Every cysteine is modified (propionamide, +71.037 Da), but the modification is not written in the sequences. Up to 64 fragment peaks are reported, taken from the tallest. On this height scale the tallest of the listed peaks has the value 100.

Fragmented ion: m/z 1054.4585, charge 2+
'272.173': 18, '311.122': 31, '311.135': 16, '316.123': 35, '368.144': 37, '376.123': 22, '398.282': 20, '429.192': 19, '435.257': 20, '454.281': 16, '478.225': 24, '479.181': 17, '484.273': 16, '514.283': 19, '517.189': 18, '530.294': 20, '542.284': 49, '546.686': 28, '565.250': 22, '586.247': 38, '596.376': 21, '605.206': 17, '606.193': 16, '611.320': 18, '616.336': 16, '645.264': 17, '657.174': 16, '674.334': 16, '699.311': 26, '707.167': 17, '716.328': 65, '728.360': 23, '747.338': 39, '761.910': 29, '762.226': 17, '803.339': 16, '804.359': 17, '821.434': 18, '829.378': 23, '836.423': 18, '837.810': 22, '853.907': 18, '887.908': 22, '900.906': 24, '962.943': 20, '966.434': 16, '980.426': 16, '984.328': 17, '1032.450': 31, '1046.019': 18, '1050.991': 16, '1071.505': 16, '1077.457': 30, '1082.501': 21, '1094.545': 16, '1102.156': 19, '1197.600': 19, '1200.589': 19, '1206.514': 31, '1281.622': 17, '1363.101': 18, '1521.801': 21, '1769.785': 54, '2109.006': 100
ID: ADELLCWEDSAGHWLYE
Assignment confidence: very high
Elemental formula: C95H130N22O31S
Error: +1.5 ppm
Share of listed intensity explained: 21%
Bond coverage: 8 of 16
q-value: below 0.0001
Observed mass: 2106.902 Da
Stretches of unproven order: A1-L4, D9-A11, H13-L15, Y16-E17
Assigned peaks: y2 = 311.122 | y5 = 747.338 | y6 = 804.359 | y9 = 1077.457 | y10 = 1206.514 | b4 = 429.192 | b5 = 542.284 | b6 = 716.328 | y14-H2O^2+ = 887.908 | a5 = 514.283

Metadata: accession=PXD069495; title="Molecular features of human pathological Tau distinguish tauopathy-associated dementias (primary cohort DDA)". The sample was obtained from Homo sapiens. Conditions of this sample: material: cerebral cortex; clinical group: Alzheimer disease; extract: sarkosyl-insoluble fraction. The enzyme used for digestion was trypsin. The instrument used was timsTOF Pro.